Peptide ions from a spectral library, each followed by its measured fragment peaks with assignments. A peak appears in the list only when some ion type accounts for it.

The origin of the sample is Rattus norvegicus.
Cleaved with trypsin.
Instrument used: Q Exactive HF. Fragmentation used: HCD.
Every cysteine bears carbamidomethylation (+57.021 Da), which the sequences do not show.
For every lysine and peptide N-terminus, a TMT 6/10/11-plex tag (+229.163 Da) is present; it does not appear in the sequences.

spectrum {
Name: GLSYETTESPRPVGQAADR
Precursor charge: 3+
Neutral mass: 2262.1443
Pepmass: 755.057
m/z                Relative intensity annotation
102.056            0.131              imm(E)
112.087            0.091              imm(R-NH3)
136.076            0.078              imm(Y)
158.093            0.069              y1-NH3
175.119            1.000              y1
230.171            0.314              cleaved tag
273.120            0.073              y2-NH3
287.193            0.086              b1
372.281            0.070              a2
400.277            0.095              b2
487.307            0.074              b3
525.275            0.068              y10-NH3^2
533.797            0.046              y10^2
568.804            0.064              y11-NH3^2
577.308            0.500              y11^2
599.301            0.041              y6-H2O
617.299            0.049              y6
650.371            0.139              b4
725.878            0.125              b11^2
733.878            0.207              y14-H2O^2
742.873            0.179              y14^2
749.052            0.251              p-H2O^3
779.416            0.227              b5
813.420            0.270              y8
880.459            0.109              b6
888.937            0.082              y16^2
916.470            0.077              b15^2
932.452            0.074              y17^2
951.992            0.065              b16^2
952.489            0.107              y9-NH3
963.495            0.057              b7-H2O
980.471            0.046              y18-NH3^2
981.501            0.065              b7
987.517            0.102              b17^2
1045.028           0.435              b18^2
1049.550           0.139              y10-NH3
1092.523           0.062              b8-H2O
1110.548           0.194              b8
1136.591           0.057              y11-NH3
1197.583           0.087              b9
1466.734           0.063              y14-H2O
1467.737           0.109              y14-NH3
}
How sure: high

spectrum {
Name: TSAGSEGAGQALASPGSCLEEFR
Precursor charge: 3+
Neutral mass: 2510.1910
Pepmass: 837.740
m/z                Relative intensity annotation
101.072            0.097              imm(Q)
120.081            0.073              imm(F)
155.082            0.054              int. PG
157.134            0.052              int. AL-CO
172.108            0.033              int. QA-CO
175.120            0.127              y1
185.129            0.077              int. AL
186.088            0.194              int. GQ
200.103            0.037              int. QA
230.171            0.202              cleaved tag
242.113            0.035              int. SPG
257.125            0.150              int. AGQ
272.162            0.038              int. LAS
314.147            0.101              int. GAGQ
322.188            0.145              y2
331.218            0.034              b1
451.230            0.076              y3
489.286            0.075              b3
546.313            0.091              b4
547.750            0.284              y9^2
580.274            0.064              y4
591.270            0.072              y10^2
615.330            0.064              b5-H2O
633.343            0.095              b5
693.360            0.053              y5
744.375            0.045              b6-H2O
762.385            0.261              b6
819.405            0.362              b7
853.385            0.047              y6
872.428            0.058              b8-H2O
890.444            0.343              b8
940.422            0.094              y7
947.463            0.182              b9
997.438            0.196              y8
1075.525           0.195              b10
1076.501           0.098              y9-H2O
1094.494           1.000              y9
1146.562           0.257              b11
1181.528           0.594              y10
1234.555           0.065              y11-H2O
1252.566           0.557              y11
1259.661           0.086              b12
1330.695           0.076              b13
1347.658           0.037              y12-H2O
1365.654           0.179              y12
1417.706           0.062              b14
1418.686           0.047              y13-H2O
1436.682           0.105              y13
}
How sure: high

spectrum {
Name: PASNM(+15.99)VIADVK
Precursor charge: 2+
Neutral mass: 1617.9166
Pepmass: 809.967
m/z                Relative intensity annotation
230.170            0.115              cleaved tag
376.276            0.063              y1
398.261            0.031              b2
475.345            0.160              y2
485.292            0.016              b3
571.341            0.017              a4
590.372            0.017              y3
599.337            0.019              b4
661.410            0.032              y4
746.367            0.011              b5
774.497            0.025              y5
777.968            1.000              p-CH4SO^2
781.445            0.021              b6-CH4SO
800.959            0.019              p-H2O^2
801.458            0.028              p-NH3^2
845.443            0.013              b6
873.567            0.013              y6
894.523            0.015              b7-CH4SO
958.520            0.012              b7
1080.591           0.061              b9-CH4SO
1144.589           0.040              b9
}
How sure: high